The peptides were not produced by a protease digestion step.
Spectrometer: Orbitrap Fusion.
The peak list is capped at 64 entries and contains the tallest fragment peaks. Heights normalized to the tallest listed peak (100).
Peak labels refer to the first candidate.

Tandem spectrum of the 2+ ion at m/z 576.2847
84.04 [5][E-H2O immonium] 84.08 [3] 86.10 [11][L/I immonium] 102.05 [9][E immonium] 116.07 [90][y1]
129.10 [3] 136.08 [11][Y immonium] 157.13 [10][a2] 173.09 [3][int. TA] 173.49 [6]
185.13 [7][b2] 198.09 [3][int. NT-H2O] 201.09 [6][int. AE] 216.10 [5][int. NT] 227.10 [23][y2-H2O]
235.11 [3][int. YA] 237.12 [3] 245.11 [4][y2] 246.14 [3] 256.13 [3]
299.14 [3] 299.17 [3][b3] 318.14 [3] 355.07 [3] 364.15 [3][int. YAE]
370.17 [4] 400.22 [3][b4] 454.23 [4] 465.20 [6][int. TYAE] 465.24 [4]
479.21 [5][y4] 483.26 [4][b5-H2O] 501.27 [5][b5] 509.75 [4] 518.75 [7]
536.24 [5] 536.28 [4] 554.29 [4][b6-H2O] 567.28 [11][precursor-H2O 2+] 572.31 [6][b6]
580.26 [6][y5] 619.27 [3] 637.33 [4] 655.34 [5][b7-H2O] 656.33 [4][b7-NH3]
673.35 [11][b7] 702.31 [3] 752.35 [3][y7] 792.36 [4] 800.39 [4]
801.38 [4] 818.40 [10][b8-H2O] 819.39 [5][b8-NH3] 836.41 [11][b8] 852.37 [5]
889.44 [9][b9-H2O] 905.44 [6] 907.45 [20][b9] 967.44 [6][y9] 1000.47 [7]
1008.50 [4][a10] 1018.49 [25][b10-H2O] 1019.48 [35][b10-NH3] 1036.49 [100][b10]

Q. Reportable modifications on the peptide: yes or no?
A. No, none.

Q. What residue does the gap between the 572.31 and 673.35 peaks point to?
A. It works out to 101.04, which fits threonine (T) (residue mass 101.05).

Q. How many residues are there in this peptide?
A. Its length is 11 residues.

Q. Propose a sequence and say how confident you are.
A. ALNTTATYAEP
ID confidence: very high

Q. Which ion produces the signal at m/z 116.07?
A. At m/z 116.07 the ion is y1, which denotes the last residue (P), charge 1+.